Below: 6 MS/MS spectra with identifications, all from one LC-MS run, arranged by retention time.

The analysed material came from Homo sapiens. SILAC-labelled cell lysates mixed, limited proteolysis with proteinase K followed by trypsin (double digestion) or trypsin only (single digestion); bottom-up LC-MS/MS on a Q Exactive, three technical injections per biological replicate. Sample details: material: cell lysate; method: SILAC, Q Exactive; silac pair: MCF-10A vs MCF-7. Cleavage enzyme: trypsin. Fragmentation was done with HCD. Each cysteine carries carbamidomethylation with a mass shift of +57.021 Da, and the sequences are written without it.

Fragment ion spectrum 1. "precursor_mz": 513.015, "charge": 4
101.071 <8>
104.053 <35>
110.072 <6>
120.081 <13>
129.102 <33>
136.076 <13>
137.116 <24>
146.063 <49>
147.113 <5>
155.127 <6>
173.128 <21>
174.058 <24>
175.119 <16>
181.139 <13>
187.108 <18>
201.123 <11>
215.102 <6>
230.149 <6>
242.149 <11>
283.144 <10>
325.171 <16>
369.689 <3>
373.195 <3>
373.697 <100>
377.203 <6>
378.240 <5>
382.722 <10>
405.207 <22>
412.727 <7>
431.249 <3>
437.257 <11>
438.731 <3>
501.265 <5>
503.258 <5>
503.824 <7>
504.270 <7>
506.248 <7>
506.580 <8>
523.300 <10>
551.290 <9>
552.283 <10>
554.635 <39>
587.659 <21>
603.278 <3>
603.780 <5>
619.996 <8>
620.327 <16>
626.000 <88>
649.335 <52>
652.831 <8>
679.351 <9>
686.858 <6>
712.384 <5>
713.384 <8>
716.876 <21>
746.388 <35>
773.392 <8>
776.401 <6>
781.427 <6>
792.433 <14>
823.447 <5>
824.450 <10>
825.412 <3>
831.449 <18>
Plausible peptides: {"[Acetyl]-MDVTKKNKRDGTEVTER": "almost certain"}
Chemical formula: C83H145N27O31S; Neutral mass: 2048.031 Da; Stretches of unproven order: T4-K5, N7-E13, T15-E16
Fragment matches: 104.05 -> immonium M, 146.06 -> a1+, 173.13 -> internal VT-CO, 174.06 -> b1+, 175.12 -> y1+, 187.11 -> internal DV-CO, 201.12 -> internal VT, 215.10 -> internal DV, 230.15 -> internal TK, 373.20 -> b6++, 405.21 -> y3+, 554.64 -> y14+++, 587.66 -> y15+++, 626.00 -> y16+++, 649.34 -> b11-H2O++, 652.83 -> y11++, 716.88 -> y12++, 773.39 -> b13++, 831.45 -> y14++

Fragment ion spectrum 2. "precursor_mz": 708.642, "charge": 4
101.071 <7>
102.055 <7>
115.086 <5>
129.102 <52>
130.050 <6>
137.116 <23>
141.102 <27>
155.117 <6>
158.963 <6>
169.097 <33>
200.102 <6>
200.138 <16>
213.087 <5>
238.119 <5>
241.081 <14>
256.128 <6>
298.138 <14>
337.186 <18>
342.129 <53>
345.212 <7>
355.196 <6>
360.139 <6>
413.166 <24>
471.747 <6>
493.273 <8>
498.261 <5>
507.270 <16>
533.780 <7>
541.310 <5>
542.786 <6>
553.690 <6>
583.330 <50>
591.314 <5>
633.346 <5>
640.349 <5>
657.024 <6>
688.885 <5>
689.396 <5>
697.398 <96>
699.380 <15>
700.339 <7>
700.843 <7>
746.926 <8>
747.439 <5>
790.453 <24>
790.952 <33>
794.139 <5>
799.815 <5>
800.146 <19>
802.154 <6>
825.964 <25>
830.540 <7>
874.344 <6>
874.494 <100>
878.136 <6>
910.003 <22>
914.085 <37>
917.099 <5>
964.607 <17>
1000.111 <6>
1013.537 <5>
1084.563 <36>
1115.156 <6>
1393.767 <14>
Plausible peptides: {"AKDQTKAQAAAPASVPAQAPKRTQAPTK": "highly likely"}
Chemical formula: C121H207N39O39; Neutral mass: 2830.539 Da; Stretches of unproven order: A1-K2, D3-A9, P16-A25, P26-K28
Fragment matches: 101.07 -> immonium Q, 129.10 -> y1-H2O+, 141.10 -> internal AP-CO, 169.10 -> internal AP, 200.10 -> internal AQ, 200.14 -> b2+, 238.12 -> internal PAS-H2O, 256.13 -> internal PAS, 298.14 -> b3-NH3+, 345.21 -> y3+, 355.20 -> internal PASV, 471.75 -> b9++, 498.26 -> b10-H2O++, 507.27 -> b10++, 533.78 -> b11-H2O++, 542.79 -> b11++, 583.33 -> y17+++, 591.31 -> b12++, 640.35 -> y12-NH3++, 688.89 -> y13-NH3++, 697.40 -> y13++, 746.93 -> y14++, 790.45 -> y15++, 790.95 -> y15++ isotope, 825.96 -> y16++, 874.49 -> y17++, 878.14 -> y26+++, 910.00 -> y18++, 1013.54 -> b10+, 1084.56 -> b11+, 1393.77 -> y13+

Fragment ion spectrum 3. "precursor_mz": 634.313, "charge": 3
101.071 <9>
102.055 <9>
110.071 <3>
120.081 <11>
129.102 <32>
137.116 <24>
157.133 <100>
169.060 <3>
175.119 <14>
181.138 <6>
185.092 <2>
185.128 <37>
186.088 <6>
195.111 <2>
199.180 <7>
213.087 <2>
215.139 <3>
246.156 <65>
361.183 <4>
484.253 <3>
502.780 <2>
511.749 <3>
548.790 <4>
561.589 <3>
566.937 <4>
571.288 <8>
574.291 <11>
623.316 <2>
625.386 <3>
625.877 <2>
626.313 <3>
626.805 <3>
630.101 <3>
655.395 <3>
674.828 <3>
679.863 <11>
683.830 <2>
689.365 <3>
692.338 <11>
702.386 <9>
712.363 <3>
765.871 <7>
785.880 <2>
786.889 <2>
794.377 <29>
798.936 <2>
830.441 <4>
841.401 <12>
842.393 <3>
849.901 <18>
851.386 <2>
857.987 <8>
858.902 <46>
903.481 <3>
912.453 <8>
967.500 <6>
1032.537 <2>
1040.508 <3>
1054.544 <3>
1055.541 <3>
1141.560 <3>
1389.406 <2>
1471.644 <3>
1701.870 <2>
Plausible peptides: {"AIEGFNQSSHQKNVDAR": "almost certain"}
Chemical formula: C79H125N27O28; Neutral mass: 1899.917 Da; Stretches of unproven order: A1-I2, N6-Q7, N13-V14
Fragment matches: 101.07 -> immonium Q, 102.06 -> immonium E, 110.07 -> immonium H, 120.08 -> immonium F, 157.13 -> a2+, 175.12 -> y1+, 185.13 -> b2+, 246.16 -> y2+, 361.18 -> y3+, 484.25 -> y8++, 571.29 -> y10++, 574.29 -> y5+, 626.31 -> y11-H2O++, 626.81 -> y11-NH3++, 683.83 -> y12-NH3++, 692.34 -> y12++, 702.39 -> y6+, 765.87 -> y13++, 785.88 -> y14-NH3++, 794.38 -> y14++, 830.44 -> y7+, 849.90 -> y15-H2O++, 858.90 -> y15++, 967.50 -> y8+, 1054.54 -> y9+, 1055.54 -> y9+ isotope, 1141.56 -> y10+

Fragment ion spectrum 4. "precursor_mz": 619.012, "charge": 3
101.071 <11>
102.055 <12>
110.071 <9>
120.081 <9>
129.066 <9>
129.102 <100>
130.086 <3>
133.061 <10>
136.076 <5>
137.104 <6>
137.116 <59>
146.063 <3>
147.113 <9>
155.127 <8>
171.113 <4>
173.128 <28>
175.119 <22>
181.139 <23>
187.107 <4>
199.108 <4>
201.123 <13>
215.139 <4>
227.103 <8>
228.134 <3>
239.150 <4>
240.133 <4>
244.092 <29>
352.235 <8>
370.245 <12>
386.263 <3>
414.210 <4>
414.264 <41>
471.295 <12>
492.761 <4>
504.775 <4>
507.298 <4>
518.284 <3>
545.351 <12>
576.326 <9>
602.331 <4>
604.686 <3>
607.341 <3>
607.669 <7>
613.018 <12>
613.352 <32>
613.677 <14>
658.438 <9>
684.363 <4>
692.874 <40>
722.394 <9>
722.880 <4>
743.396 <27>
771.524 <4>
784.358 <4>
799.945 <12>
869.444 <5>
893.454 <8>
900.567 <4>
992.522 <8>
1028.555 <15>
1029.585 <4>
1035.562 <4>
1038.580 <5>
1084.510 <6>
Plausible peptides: {"GAKLTPEEEEILNKKR": "almost certain"}
Chemical formula: C80H139N23O27; Neutral mass: 1854.014 Da; Stretches of unproven order: G1-A2, P6-E8, N13-K15
Fragment matches: 101.07 -> a2+, 102.06 -> immonium E, 120.08 -> b3-H2O++, 129.07 -> b2+, 175.12 -> y1+, 239.15 -> b3-H2O+, 240.13 -> b3-NH3+, 352.24 -> b4-H2O+, 370.25 -> b4+, 386.26 -> y6++, 471.30 -> b5+, 545.35 -> y4+, 576.33 -> y14+++, 613.02 -> p-H2O+++, 658.44 -> y5+, 684.36 -> y11-NH3++, 692.87 -> y11++, 743.40 -> y12++, 771.52 -> y6+, 799.95 -> y13++, 900.57 -> y7+, 1029.59 -> y8+, 1084.51 -> b10+

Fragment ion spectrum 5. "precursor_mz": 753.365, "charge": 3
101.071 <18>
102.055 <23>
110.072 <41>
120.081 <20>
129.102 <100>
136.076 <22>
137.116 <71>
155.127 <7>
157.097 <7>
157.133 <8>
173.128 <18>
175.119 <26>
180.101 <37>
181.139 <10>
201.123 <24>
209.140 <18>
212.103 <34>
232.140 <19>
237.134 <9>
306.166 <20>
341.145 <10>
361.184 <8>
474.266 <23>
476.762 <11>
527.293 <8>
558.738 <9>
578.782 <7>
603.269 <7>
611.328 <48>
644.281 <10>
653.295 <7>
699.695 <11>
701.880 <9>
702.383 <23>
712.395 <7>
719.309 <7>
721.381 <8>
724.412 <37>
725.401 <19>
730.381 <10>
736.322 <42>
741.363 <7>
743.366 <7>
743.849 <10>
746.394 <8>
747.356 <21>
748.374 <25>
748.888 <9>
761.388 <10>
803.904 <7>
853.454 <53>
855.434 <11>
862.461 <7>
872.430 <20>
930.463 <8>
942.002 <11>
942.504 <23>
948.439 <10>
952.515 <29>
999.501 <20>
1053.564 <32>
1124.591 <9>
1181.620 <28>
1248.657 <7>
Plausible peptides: {"KGEGYSNPNEGATVEIHLEGR picked at isotope +1": "highly likely"}
Chemical formula: C95H149N29O35; Neutral mass: 2257.073 Da (M+1 peak); Stretches of unproven order: K1-N7, P8-E10
Fragment matches: 102.06 -> immonium E, 110.07 -> immonium H, 136.08 -> immonium Y, 173.13 -> internal TV-CO, 175.12 -> y1+, 201.12 -> internal TV, 212.10 -> internal NP, 232.14 -> y2+, 306.17 -> y5++, 341.15 -> internal PNE, 361.18 -> y3+, 474.27 -> y4+, 476.76 -> y8++, 527.29 -> y9++, 558.74 -> b11-NH3++, 611.33 -> y5+, 644.28 -> b13-H2O++, 653.30 -> b13++, 719.31 -> b7-NH3+, 724.41 -> y6+, 736.32 -> b7+, 747.36 -> p-NH3+++, 761.39 -> y14++, 853.45 -> y7+, 952.52 -> y8+, 1053.56 -> y9+, 1124.59 -> y10+, 1181.62 -> y11+

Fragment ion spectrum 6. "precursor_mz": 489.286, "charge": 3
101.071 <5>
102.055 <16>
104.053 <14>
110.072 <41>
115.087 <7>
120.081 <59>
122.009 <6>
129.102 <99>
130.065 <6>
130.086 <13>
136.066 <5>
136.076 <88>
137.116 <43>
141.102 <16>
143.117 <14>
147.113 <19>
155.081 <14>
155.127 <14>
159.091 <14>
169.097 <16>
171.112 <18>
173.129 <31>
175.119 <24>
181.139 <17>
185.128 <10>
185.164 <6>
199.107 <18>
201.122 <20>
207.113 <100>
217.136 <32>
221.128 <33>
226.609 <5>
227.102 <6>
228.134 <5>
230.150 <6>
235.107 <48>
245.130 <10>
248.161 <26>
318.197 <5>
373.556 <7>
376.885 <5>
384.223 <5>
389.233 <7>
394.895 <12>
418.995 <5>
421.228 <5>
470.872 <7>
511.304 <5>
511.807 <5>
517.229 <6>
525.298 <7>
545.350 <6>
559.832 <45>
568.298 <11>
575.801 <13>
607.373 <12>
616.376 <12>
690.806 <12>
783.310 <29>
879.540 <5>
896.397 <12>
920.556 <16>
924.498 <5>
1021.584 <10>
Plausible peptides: {"AYLPTGKQFLVTK": "almost certain"}
Chemical formula: C70H112N16O18; Neutral mass: 1464.836 Da; Stretches of unproven order: A1-Y2, G6-Q8, F9-V11
Fragment matches: 101.07 -> immonium Q, 120.08 -> immonium F, 129.10 -> y1-H2O+, 130.09 -> y1-NH3+, 136.08 -> immonium Y, 147.11 -> y1+, 207.11 -> a2+, 230.15 -> y2-H2O+, 235.11 -> b2+, 248.16 -> y2+, 373.56 -> y10+++, 384.22 -> internal PTGK, 421.23 -> b8-H2O++, 511.30 -> y9++, 511.81 -> y9++ isotope, 559.83 -> y10++, 607.37 -> y5+, 616.38 -> y11++, 920.56 -> y8+